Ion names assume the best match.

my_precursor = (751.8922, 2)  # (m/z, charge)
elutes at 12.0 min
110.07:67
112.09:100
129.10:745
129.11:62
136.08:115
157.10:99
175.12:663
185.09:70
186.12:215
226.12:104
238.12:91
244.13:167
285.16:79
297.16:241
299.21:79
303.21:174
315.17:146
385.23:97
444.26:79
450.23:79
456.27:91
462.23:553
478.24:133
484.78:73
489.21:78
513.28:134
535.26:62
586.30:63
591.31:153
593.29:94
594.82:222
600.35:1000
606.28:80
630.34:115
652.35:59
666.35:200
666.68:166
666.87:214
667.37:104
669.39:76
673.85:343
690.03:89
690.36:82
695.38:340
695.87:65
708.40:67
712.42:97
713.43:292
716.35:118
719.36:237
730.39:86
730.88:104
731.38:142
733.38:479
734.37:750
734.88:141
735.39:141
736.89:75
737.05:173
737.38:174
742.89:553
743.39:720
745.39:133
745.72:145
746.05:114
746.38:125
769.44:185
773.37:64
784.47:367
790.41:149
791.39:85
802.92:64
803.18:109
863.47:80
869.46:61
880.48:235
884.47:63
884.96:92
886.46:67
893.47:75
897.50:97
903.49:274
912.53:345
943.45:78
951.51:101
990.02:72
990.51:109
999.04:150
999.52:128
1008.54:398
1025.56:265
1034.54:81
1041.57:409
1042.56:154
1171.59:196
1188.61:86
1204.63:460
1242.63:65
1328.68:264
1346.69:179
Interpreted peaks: 175.12 = y1; 712.42 = y7; 769.44 = y8; 385.23 = y8^2; 897.50 = y9; 484.78 = y10^2; 1025.56 = y11; 513.28 = y11^2; 1188.61 = y12; 594.82 = y12^2; 630.34 = y13^2; 1346.69 = y14; 673.85 = y14^2; 157.10 = b2; 244.13 = b3; 315.17 = b4; 478.24 = b5; 535.26 = b6; 606.28 = b7; 1328.68 = b15; 456.27 = y4-NH3; 880.48 = y9-NH3; 951.51 = y10-NH3; 1008.54 = y11-NH3; 1171.59 = y12-NH3; 586.30 = y12-NH3^2; 1242.63 = y13-NH3; 226.12 = b3-H2O; 297.16 = b4-H2O; 129.10 = a2; 742.89 = precursor-H2O^2; 743.39 = precursor-NH3^2; 285.16 = int. AAAA; 112.09 = immonium R-NH3; 129.11 = immonium R; 136.08 = immonium Y
First choice: GVSAYGAQGPAAAARR, very high
Mods: none; Formula: C63H103N23O20; Calculated mass: 1501.7750 Da; Share of listed intensity explained: 40%; Bonds covered: 9 of 15; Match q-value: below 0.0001; Protein match: Fibronectin type-III domain-containing protein (Amuc_1593, B2ULM6); Measured neutral mass: 1501.770 Da; Order not shown by the fragments: G1-V2, P10-R15

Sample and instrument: The sample originates from Akkermansia muciniphila ATCC BAA-835. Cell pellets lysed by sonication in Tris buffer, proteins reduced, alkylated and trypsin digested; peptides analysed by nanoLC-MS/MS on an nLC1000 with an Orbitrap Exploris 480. Digest: trypsin. Measured on Orbitrap Exploris 480 (HCD).